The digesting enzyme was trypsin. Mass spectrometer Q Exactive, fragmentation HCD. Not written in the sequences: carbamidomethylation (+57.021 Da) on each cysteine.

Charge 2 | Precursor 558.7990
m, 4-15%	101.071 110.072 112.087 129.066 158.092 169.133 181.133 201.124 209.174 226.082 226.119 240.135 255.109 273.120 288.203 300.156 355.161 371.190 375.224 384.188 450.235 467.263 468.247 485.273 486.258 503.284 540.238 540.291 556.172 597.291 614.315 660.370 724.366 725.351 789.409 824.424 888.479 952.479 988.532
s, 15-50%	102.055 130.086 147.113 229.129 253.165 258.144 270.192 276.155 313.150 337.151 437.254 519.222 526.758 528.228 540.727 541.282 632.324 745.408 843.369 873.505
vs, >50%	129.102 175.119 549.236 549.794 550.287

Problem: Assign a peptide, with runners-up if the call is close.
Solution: QN(deam)KLEQVEK 99%

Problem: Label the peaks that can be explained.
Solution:
ion	m/z
a(1)+	101.071
imm E	102.055
y(1)-H2O+	129.102
y(1)-NH3+	130.086
y(1)+	147.113
b(2)-H2O+	226.082
y(2)-H2O+	258.144
y(2)+	276.155
b(3)-NH3+	355.161
internal-LEQ	371.190
y(3)+	375.224
y(7)++	437.254
b(4)-H2O+	467.263
b(4)-NH3+	468.247
b(4)+	485.273
y(4)-NH3+	486.258
y(4)+	503.284
parent-H2O++	549.794
parent-NH3++	550.287
b(5)-NH3+	597.291
b(5)+	614.315
y(5)+	632.324
b(6)-H2O+	724.366
b(6)-NH3+	725.351
y(6)+	745.408
b(7)-NH3+	824.424
y(7)+	873.505
b(8)-H2O+	952.479
y(8)+	988.532

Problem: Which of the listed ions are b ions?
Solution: b4 and b5.

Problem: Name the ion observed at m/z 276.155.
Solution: The peak at m/z 276.155 is the ion y(2)+, which here means the last 2 residues (EK), charge 1+.

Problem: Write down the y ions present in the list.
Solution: y1, y2, y3, y4, y5, y6, y7 and y8.